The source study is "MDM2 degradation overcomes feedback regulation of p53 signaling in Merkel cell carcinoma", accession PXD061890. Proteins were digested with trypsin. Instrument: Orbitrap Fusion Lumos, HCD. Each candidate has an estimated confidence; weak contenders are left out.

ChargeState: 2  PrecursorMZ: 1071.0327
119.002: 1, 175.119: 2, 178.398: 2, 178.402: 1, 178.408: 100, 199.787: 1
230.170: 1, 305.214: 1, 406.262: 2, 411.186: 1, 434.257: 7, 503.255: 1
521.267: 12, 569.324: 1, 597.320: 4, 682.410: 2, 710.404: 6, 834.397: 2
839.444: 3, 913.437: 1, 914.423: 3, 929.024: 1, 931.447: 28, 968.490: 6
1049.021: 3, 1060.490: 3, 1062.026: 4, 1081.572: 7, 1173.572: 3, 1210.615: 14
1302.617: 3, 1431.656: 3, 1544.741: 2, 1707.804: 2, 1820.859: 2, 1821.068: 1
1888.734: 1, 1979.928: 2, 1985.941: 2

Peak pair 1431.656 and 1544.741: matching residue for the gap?
The residue mass of leucine or isoleucine (L/I) is 113.084, which matches the gap of 113.085.

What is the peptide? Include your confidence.
  (tmtpro)-EYIEELEPPTDSSTAR, 0.99

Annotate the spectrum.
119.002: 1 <n/a>, 175.119: 2 <y1>, 178.398: 2 <n/a>, 178.402: 1 <n/a>, 178.408: 100 <n/a>, 199.787: 1 <n/a>
230.170: 1 <n/a>, 305.214: 1 <whole tag>, 406.262: 2 <a1>, 411.186: 1 <PPTD internal>, 434.257: 7 <b1>, 503.255: 1 <y5-H2O>
521.267: 12 <y5>, 569.324: 1 <a2>, 597.320: 4 <b2>, 682.410: 2 <a3>, 710.404: 6 <b3>, 834.397: 2 <y8>
839.444: 3 <b4>, 913.437: 1 <y9-H2O>, 914.423: 3 <y9-NH3>, 929.024: 1 <n/a>, 931.447: 28 <y9>, 968.490: 6 <b5>
1049.021: 3 <n/a>, 1060.490: 3 <y10>, 1062.026: 4 <p-H2O^2+>, 1081.572: 7 <b6>, 1173.572: 3 <y11>, 1210.615: 14 <b7>
1302.617: 3 <y12>, 1431.656: 3 <y13>, 1544.741: 2 <y14>, 1707.804: 2 <n/a>, 1820.859: 2 <n/a>, 1821.068: 1 <n/a>
1888.734: 1 <n/a>, 1979.928: 2 <n/a>, 1985.941: 2 <n/a>

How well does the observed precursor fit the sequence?
A theoretical m/z of 1071.0321 puts the error at +0.6 ppm.

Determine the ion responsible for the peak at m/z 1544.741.
The peak at m/z 1544.741 comes from y14, that is, the last 14 residues (IEELEPPTDSSTAR), charge 1+.

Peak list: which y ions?
y1, y5, y8, y9, y10, y11, y12, y13 and y14.